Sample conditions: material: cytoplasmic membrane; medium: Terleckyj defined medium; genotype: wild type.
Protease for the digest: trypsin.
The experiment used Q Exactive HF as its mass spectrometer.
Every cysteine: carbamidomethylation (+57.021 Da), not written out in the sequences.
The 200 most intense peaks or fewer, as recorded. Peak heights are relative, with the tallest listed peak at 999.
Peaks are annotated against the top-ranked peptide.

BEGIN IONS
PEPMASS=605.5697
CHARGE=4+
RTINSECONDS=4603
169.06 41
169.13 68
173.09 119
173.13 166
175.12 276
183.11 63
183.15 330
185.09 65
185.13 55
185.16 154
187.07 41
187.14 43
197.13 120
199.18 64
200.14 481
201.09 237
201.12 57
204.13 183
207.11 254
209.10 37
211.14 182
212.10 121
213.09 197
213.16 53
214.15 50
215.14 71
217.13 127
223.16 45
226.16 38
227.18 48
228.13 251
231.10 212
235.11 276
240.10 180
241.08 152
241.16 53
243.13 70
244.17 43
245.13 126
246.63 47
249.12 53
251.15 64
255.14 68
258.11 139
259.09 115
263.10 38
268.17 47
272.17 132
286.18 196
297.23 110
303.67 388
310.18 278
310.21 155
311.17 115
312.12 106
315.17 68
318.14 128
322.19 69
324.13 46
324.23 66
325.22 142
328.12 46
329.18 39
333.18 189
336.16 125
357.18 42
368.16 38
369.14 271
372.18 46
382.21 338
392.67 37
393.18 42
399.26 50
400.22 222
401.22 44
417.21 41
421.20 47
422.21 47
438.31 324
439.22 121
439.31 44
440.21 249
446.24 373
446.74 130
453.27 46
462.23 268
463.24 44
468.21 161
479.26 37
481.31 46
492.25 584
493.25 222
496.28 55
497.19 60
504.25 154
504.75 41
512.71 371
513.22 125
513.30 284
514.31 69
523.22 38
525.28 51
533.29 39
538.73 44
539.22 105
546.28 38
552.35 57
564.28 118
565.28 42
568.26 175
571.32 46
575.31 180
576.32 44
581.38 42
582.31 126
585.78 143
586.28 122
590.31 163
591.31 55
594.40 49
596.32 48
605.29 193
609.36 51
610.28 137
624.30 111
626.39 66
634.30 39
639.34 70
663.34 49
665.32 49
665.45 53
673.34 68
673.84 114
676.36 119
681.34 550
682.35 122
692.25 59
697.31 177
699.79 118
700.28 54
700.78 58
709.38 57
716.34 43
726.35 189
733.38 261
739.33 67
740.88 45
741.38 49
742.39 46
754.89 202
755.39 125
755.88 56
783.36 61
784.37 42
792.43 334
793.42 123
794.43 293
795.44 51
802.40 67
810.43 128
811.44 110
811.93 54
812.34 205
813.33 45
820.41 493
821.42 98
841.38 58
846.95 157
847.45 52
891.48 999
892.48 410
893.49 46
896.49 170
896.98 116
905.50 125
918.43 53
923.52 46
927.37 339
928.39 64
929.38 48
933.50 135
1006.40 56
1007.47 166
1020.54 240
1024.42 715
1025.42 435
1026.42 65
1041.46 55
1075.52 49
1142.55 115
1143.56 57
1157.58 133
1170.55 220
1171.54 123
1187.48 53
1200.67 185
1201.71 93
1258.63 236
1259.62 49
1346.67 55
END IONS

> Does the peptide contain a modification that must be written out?
Modifications to report: none.

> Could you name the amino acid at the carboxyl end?
R = arginine.

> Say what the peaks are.
175.12: y1 +R, 333.18: y3 +AS, 462.23: y4 +E, 575.31: y5 +L, 676.36: y6 +T, 733.38: y7 +G, 820.41: y8 +S, 933.50: y9 +L, 1020.54: y10 +S, 1157.58: y11 +H, 1258.63: y12 +T, 754.89: y14++ +HI, 846.95: y16++ +AI, 896.49: y17++ +V, 187.07: b2 +EG, 258.11: b3 +A, 245.13: y2-NH3, 716.34: y7-NH3, 802.40: y8-H2O, 169.06: b2-H2O, 240.10: b3-H2O, 369.14: b4-H2O, 497.19: b5-H2O, 610.28: b6-H2O, 322.19: internal AIH, 463.24: y4 isotope, 576.32: y5 isotope, 755.39: y14++ isotope, 821.42: y8 isotope, 847.45: y16++ isotope

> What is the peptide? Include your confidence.
1. EGAEQIVAIHITHSLSGTLEASR (firm, 99%)
Looks chimeric with: NITAILYPDDSNYEGK (3+, m/z 604.96): 204.13: y2, 228.13: b2, 329.18: b3, 400.22: b4, 513.30: b5, 697.31: y6, 812.34: y7, 927.37: y8, 1024.42: y9, 1187.48: y10